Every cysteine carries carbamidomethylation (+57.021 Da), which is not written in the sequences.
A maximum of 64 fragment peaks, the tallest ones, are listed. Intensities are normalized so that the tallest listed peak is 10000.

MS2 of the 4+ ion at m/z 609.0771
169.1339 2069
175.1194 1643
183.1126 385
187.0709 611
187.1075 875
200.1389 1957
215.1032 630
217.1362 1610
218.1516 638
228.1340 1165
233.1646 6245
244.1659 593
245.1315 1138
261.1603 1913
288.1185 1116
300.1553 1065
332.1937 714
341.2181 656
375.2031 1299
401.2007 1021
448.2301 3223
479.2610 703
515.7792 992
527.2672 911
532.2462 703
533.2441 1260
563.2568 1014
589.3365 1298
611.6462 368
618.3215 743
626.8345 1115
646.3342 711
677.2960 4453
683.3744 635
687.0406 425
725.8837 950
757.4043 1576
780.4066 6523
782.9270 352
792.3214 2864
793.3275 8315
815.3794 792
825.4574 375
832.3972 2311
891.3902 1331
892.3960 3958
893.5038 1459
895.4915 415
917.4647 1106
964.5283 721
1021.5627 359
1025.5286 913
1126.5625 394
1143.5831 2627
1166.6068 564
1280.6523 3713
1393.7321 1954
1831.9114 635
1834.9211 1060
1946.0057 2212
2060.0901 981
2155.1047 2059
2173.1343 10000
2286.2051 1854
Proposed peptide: FLNLIGRDGVNFGHLGLMFNAK
Confidence: 99%
Also possible: none in contention
Chemical formula: C112H173N31O28S | Theoretical neutral mass: 2432.2787 Da | Mass error: +0.2 ppm | Protein: 3-keto-disaccharide hydrolase domain-containing protein (NEMVEDRAFT_v1g246689, A7SQ30) | Organism: Nematostella vectensis | Residues whose order the peaks leave open: G6-G13, H14-L15, G16-M18, A21-K22
Identified fragments: y_20 = 2173.1343, y_7 = 780.4066, a_2 = 233.1646, y_18 = 1946.0057, y_2-H2O = 200.1389, b_2 = 261.1603, y_21 = 2286.2051, b_3 = 375.2031, y_9²⁺ = 515.7792, y_3 = 332.1937, y_4 = 479.2610, int(LNL) = 341.2181, y_2 = 218.1516, y_19³⁺ = 687.0406, y_17³⁺ = 611.6462

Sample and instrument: Organism: Nematostella vectensis. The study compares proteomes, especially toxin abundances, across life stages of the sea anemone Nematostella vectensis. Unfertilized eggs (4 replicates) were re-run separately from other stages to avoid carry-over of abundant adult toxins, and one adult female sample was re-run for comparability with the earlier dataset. The protease used was trypsin. Acquired on Q Exactive. The software merged each recognised isotope cluster into one peak at charge 1.